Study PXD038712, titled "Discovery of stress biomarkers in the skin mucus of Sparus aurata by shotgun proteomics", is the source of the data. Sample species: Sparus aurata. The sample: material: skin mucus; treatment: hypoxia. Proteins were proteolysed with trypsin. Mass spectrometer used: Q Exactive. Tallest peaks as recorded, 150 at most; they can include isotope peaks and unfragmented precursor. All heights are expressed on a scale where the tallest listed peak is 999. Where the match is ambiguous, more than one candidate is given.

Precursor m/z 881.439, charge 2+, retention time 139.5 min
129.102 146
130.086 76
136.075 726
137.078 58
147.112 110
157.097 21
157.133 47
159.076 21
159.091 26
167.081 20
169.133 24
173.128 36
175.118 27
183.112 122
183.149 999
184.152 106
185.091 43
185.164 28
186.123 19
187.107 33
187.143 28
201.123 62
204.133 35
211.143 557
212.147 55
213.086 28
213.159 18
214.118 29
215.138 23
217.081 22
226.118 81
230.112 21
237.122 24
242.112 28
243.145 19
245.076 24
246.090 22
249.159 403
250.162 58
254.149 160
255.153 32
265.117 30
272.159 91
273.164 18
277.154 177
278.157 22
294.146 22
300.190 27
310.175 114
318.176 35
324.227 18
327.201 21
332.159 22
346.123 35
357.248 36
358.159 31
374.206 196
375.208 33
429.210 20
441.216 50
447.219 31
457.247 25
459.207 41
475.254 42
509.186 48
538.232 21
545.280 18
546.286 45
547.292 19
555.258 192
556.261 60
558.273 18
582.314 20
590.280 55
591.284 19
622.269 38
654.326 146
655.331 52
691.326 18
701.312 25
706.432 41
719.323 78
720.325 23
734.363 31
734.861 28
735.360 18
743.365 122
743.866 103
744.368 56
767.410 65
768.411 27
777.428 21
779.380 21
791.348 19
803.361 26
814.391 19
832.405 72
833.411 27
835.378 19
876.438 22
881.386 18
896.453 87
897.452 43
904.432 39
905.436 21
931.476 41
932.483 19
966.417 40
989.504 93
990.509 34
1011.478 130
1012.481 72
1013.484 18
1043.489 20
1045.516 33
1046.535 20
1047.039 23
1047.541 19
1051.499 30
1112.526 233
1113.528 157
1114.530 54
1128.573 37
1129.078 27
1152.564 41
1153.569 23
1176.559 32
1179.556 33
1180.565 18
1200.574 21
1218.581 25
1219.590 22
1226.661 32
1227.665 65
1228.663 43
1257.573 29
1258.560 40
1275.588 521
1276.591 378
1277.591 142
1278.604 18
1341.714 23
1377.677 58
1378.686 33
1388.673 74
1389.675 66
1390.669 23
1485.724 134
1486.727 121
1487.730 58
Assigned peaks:
147.112	y(1)+ +K
310.175	y(2)+ +Y
441.216	y(3)+ +M
555.258	y(4)+ +N
654.326	y(5)+ +V
767.410	y(6)+ +I
896.453	y(7)+ +E
1011.478	y(8)+ +D
1112.526	y(9)+ +T
1275.588	y(10)+ +Y
1388.673	y(11)+ +I
1485.724	y(12)+ +P
743.365	y(12)++
277.154	b(2)+ +YL
374.206	b(3)+ +P
129.102	y(1)-H2O+
130.086	y(1)-NH3+
538.232	y(4)-NH3+
1257.573	y(10)-H2O+
1258.560	y(10)-NH3+
734.363	y(12)-H2O++
249.159	a(2)+
183.149	internal LP-CO
185.164	internal IV-CO
186.123	internal VN-CO
211.143	internal LP
213.159	internal IV
214.118	internal VN
217.081	internal TD
237.122	internal YT-CO
245.076	internal DE
246.090	internal NM
265.117	internal YT
324.227	internal LPI
327.201	internal IVN
346.123	internal TDE
358.159	internal DEI
459.207	internal TDEI
475.254	internal PIYT
509.186	internal YTDE
590.280	internal PIYTD
719.323	internal PIYTDE
136.075	imm(Y)
137.078	imm(Y) isotope
184.152	internal LP-CO isotope
212.147	internal LP isotope
250.162	a(2)+ isotope
278.157	b(2)+ isotope
375.208	b(3)+ isotope
556.261	y(4)+ isotope
591.284	internal PIYTD isotope
655.331	y(5)+ isotope
720.325	internal PIYTDE isotope
734.861	y(12)-H2O++ isotope
735.360	y(12)-H2O++ 2nd isotope
743.866	y(12)++ isotope
744.368	y(12)++ 2nd isotope
768.411	y(6)+ isotope
897.452	y(7)+ isotope
1012.481	y(8)+ isotope
1013.484	y(8)+ 2nd isotope
1113.528	y(9)+ isotope
1114.530	y(9)+ 2nd isotope
1276.591	y(10)+ isotope
1277.591	y(10)+ 2nd isotope
1278.604	y(10)+ 3rd isotope
1389.675	y(11)+ isotope
1390.669	y(11)+ 2nd isotope
1486.727	y(12)+ isotope
1487.730	y(12)+ 2nd isotope
Proposed sequence: YLPIYTDEIVNMYK
Reliability: confident
Lower-ranked matches: none close
Mods: none
Formula: C83H124N16O24S
Monoisotopic mass: 1760.8695 Da
Explained intensity: 74%
Cleavages seen: 12 of 13
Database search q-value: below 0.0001
Source protein: Myosin-9 (MYH9, A0A671YDP7)
Species: Sparus aurata
Measured neutral mass: 1760.863 Da